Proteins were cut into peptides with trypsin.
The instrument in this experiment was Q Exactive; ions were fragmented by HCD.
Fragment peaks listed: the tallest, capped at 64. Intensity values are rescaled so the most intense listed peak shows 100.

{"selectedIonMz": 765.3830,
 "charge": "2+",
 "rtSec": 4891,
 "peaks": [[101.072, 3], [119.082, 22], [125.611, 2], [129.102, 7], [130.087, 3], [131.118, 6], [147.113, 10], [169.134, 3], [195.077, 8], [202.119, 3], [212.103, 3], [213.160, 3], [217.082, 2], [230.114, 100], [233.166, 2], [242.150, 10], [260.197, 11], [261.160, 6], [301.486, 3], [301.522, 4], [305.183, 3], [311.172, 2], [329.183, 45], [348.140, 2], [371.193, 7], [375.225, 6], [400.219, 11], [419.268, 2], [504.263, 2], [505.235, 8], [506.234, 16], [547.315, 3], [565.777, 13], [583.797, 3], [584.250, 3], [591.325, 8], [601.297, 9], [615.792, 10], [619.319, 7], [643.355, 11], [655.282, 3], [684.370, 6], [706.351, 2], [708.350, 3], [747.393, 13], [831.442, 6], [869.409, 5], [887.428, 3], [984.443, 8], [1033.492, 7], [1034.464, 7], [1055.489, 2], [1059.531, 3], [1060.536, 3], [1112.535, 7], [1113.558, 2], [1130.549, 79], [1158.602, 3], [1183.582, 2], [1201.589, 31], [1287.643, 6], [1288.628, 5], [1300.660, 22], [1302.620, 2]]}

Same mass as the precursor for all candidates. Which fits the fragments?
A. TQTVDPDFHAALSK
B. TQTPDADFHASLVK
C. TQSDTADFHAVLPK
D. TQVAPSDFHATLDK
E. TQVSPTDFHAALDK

D, peptide TQVAPSDFHATLDK. Count the b and y ions that match: 3 for A, 3 for B, 3 for C, 14 for D and 7 for E.

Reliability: 99%
Fragment matches: {"imm Q": 101.07, "y1-H2O": 129.10, "y1-NH3": 130.09, "y1": 147.11, "a2": 202.12, "b2-H2O": 212.10, "b2": 230.11, "b3-H2O": 311.17, "b3": 329.18, "y3": 375.23, "b4": 400.22, "y5": 547.32, "y10++": 565.78, "internal PSDFH": 584.25, "y11++": 601.30, "internal PSDFHA": 655.28, "y6": 684.37, "y13-NH3++": 706.35, "y7": 831.44, "y9": 1033.49, "y10-H2O": 1112.54, "y10": 1130.55, "y11-H2O": 1183.58, "y11": 1201.59, "y12": 1300.66}